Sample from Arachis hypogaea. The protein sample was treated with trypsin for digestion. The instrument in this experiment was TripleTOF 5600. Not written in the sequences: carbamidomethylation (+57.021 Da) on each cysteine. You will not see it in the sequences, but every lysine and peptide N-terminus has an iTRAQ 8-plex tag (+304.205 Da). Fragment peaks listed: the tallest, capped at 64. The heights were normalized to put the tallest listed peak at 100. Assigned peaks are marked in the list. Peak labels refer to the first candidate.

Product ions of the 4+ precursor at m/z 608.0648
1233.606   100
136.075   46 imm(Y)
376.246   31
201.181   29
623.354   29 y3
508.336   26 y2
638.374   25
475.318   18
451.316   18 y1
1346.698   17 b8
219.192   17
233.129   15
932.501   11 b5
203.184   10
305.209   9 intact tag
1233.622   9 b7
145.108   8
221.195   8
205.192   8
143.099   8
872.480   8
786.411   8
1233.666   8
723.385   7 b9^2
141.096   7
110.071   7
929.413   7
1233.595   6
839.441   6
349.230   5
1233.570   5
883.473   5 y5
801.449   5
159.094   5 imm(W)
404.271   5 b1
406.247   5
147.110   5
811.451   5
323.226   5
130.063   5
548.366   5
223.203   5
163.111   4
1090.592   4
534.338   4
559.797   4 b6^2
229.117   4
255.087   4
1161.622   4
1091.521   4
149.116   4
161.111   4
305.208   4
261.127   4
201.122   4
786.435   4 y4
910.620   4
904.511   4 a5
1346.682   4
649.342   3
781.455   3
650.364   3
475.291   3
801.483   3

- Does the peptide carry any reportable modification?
  Yes, this peptide carries deamidation on N13.

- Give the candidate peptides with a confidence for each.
  1. VNREEWDIVTPYN(deam)GK (very strong, 99%)

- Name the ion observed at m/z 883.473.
  The ion observed at m/z 883.473 is y5. It represents the last 5 residues (PYNGK), charge 1+.

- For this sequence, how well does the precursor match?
  The m/z should be 608.0785 in theory, so the error is -22.5 ppm.

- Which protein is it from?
  Uncharacterized protein (Ahy_B10g106080, A0A444X9S3), residues 122 to 136 (not unique: other genes encoding it, 1).

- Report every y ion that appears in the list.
  y1, y2, y3, y4 and y5.